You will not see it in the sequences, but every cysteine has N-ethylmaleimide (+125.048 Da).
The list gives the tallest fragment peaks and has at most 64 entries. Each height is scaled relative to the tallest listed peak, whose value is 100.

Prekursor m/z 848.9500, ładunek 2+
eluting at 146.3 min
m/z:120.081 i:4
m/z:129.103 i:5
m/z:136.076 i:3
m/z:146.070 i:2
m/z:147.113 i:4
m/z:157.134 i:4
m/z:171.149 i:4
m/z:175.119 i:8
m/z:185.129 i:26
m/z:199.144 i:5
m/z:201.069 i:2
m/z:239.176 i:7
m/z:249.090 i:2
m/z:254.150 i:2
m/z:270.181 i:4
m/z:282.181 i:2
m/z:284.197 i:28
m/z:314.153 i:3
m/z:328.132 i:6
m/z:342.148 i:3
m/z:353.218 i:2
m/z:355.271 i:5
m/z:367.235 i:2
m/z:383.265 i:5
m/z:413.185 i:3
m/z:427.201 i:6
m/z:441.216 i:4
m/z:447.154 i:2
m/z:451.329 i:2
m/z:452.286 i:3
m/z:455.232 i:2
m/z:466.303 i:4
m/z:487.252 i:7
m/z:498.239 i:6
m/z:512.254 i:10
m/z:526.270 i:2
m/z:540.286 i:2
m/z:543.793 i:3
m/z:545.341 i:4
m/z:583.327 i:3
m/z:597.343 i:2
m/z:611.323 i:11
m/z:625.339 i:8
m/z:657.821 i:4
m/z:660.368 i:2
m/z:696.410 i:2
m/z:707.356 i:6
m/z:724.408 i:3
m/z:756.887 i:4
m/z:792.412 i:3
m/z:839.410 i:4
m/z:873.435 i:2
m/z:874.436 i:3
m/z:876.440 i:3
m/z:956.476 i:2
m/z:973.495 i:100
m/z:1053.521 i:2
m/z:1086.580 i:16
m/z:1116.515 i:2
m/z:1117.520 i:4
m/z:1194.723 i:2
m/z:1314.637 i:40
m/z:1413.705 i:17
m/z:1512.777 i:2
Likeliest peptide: IAVVCIPSEDELKR (99%)
Mods: only the fixed ones | Theoretical neutral mass: 1695.8866 Da | Precursor error: -0.7 ppm | Bonds covered: 10 of 13 | Observed mass: 1695.885 Da
Annotated peaks: [(157.134, "a2"), (171.149, "int. VV-CO"), (175.119, "y1"), (185.129, "b2"), (199.144, "int. VV"), (270.181, "int. AVV"), (284.197, "b3"), (314.153, "int. CI-CO"), (328.132, "int. VC"), (342.148, "int. CI"), (355.271, "a4"), (383.265, "b4"), (427.201, "int. VVC"), (441.216, "int. VCI"), (487.252, "y8++"), (498.239, "int. AVVC"), (540.286, "int. VVCI"), (543.793, "y9++"), (545.341, "y4"), (583.327, "a5"), (611.323, "b5"), (657.821, "y10++"), (660.368, "y5"), (696.410, "a6"), (707.356, "y11++"), (724.408, "b6"), (756.887, "y12++"), (792.412, "y13++"), (876.440, "y7"), (956.476, "y8-NH3"), (973.495, "y8"), (1086.580, "y9"), (1314.637, "y10"), (1413.705, "y11"), (1512.777, "y12")]

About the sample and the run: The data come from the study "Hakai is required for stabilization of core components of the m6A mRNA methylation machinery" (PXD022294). organism=Drosophila melanogaster. S2R+ cells depleted by dsRNA over 6 days, MG132 for 6 h before RIPA lysis; SILAC heavy/light lysates mixed 1:1, in-gel trypsin digestion, C18 StageTips; LC-MS/MS on Q Exactive Plus, MaxQuant quantification. The sample: strain: S2R+; material: cells; genotype: control knockdown (lacZ dsRNA). The enzyme used for digestion was trypsin. Mass spectrometer Q Exactive Plus, fragmentation HCD.